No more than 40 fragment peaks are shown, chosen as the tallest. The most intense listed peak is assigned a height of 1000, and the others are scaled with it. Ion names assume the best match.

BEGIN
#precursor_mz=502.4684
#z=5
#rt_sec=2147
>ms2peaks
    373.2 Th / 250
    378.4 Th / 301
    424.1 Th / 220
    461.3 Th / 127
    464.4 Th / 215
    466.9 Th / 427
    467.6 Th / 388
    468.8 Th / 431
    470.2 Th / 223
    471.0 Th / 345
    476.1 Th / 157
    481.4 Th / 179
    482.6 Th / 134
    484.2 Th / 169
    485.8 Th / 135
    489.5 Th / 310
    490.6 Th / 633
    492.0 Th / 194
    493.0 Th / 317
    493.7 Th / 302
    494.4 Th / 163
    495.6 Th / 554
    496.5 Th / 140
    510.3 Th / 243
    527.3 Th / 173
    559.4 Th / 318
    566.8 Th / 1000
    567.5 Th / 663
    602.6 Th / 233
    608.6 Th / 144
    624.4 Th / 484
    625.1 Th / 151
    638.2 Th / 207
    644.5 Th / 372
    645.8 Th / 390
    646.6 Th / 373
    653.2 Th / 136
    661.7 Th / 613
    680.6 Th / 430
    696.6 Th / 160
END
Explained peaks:
  373.2 y3
  470.2 y4
  527.3 y5
  602.6 y12²⁺
  645.8 y13²⁺
  696.6 y14²⁺
  510.3 b5
  638.2 b6
  559.4 b11²⁺
Rank 1: RAPGQKPGPDLTSAPGR[Methyl]GSHGPPTR (confidence 80%)
Precursor neutral mass: 2507.306 Da

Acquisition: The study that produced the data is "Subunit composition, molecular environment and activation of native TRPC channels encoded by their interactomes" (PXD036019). The study's record names Mus musculus and Rattus norvegicus. Sample details: material: brain plasma membrane-enriched fraction; extract: solubilised in ComplexioLyte CL-91. The digest was prepared with trypsin. Fragments were measured at unit resolution, so match them within 0.5 m/z.